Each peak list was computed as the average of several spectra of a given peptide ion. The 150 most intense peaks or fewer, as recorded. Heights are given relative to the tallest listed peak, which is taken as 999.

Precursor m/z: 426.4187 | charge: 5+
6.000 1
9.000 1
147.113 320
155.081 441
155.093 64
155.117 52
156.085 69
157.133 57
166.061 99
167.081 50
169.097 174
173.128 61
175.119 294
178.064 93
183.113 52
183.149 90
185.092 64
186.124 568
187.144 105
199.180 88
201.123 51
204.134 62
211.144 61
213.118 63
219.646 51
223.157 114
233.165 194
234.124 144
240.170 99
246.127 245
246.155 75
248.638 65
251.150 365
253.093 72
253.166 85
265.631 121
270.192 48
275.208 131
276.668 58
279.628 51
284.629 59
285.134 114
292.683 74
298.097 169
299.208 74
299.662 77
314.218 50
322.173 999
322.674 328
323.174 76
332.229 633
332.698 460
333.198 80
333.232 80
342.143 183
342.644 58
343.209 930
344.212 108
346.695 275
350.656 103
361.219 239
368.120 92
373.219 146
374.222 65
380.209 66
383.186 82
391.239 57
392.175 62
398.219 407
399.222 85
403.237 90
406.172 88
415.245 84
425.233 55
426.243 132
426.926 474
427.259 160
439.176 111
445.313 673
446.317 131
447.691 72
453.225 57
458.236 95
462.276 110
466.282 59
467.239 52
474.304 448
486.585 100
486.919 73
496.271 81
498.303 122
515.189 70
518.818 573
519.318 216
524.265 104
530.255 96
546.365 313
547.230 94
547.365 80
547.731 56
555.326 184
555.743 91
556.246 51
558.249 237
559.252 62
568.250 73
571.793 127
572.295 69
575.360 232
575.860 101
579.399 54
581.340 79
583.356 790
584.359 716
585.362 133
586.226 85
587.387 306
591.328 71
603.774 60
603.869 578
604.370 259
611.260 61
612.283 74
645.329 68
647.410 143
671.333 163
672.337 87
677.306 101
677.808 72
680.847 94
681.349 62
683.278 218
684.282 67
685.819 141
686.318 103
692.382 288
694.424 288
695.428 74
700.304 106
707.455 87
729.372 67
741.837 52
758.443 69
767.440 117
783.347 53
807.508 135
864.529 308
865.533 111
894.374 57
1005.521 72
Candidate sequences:
1) FLHC[Carbamidomethyl]LPAFHDDQTTLGKK	almost certain, 99%
Modified residues: carbamidomethylation on C4
Elemental formula: C96H146N26O27S
Monoisotopic mass: 2127.0571 Da
Cleavages seen: 14 of 17
Taxon: Escherichia coli
Marked peaks: 147.113 y1, 275.208 y2, 332.229 y3, 445.313 y4, 223.157 y4++, 546.365 y5, 647.410 y6, 1005.521 y9, 571.793 y10++, 645.329 y11++, 680.847 y12++, 729.372 y13++, 486.585 y13+++, 398.219 b3, 558.249 b4, 279.628 b4++, 671.333 b5, 677.306 b11++, 314.218 y3-H2O, 758.443 y7-NH3, 380.209 b3-H2O, 783.347 b13-NH3++, 233.165 a2, 530.255 a4, 299.208 internal LGK, 368.120 internal HDD, 453.225 internal PAFH, 515.189 internal FHDD, 524.265 internal LHC[Carbamidomethyl]L, 568.250 internal PAFHD, 683.278 internal PAFHDD, 333.232 y3 13C, 399.222 b3 13C, 446.317 y4 13C, 486.919 y13+++ 13C, 547.365 y5 13C, 559.252 b4 13C, 572.295 y10++ 13C, 672.337 b5 13C, 677.808 b11++ 13C, 681.349 y12++ 13C, 684.282 internal PAFHDD 13C

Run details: Organism: Escherichia coli. Fragmentation was done with HCD.